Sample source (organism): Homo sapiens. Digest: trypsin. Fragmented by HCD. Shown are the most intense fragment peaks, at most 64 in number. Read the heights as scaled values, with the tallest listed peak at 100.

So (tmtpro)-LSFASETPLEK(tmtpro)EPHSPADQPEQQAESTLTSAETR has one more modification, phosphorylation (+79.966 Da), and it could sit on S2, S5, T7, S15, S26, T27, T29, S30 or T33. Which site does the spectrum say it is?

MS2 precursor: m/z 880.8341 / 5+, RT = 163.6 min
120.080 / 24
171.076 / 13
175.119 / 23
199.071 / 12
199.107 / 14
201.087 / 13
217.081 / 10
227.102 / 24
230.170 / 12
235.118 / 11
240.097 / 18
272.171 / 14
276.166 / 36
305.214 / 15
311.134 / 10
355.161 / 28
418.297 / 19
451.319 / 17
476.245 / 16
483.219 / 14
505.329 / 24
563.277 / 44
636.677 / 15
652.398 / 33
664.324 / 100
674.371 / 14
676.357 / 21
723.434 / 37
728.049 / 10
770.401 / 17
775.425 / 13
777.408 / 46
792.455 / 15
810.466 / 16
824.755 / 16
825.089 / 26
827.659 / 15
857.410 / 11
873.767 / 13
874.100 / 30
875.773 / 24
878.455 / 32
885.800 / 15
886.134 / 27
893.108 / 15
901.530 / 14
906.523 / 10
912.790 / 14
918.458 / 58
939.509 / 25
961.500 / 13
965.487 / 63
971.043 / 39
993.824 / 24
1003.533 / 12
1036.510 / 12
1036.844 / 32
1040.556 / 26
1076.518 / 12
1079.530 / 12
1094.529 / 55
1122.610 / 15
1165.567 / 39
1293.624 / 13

Site: S15. Peptide: (tmtpro)-LSFASETPLEK(tmtpro)EPHS(ph)PADQPEQQAESTLTSAETR. Take b(11) 2+ at 906.523, b(12) 2+ at 971.043 and b(7) at 1040.556: this evidence fits S15 and not T7. The fragment evidence, b(6) at 939.509, b(12) 2+ at 971.043 and b(7) at 1040.556, agrees with S15 but not with S5. For b(19) 3+ at 918.458, y(9) at 965.487 and y(10) at 1094.529, S15 gives a match and placement on S26 gives none.

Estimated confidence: firm, 99%
Matched peaks: 175.119 = y(1), 276.166 = y(2), 476.245 = y(4), 563.277 = y(5), 664.324 = y(6), 777.408 = y(7), 878.455 = y(8), 965.487 = y(9), 1094.529 = y(10), 1165.567 = y(11), 1293.624 = y(12), 418.297 = b(1), 505.329 = b(2), 652.398 = b(3), 723.434 = b(4), 810.466 = b(5), 939.509 = b(6), 1040.556 = b(7), 906.523 = b(11) 2+, 971.043 = b(12) 2+, 875.773 = b(18) 3+, 918.458 = b(19) 3+, 993.824 = b(21) 3+, 1036.510 = b(22) 3+, 1076.518 = y(10)-H2O, 792.455 = b(5)-H2O, 1122.610 = b(15)-H3PO4 2+, 199.071 = internal-SE-H2O, 199.107 = internal-TP, 201.087 = internal-AE, 217.081 = internal-SE, 227.102 = internal-EP, 235.118 = internal-PH, 355.161 = internal-QPE, 483.219 = internal-QPEQ, 901.530 = internal-PLEK(tmtpro)E, 120.080 = immonium F, 305.214 = tag ion, 1036.844 = b(22) 3+ iso1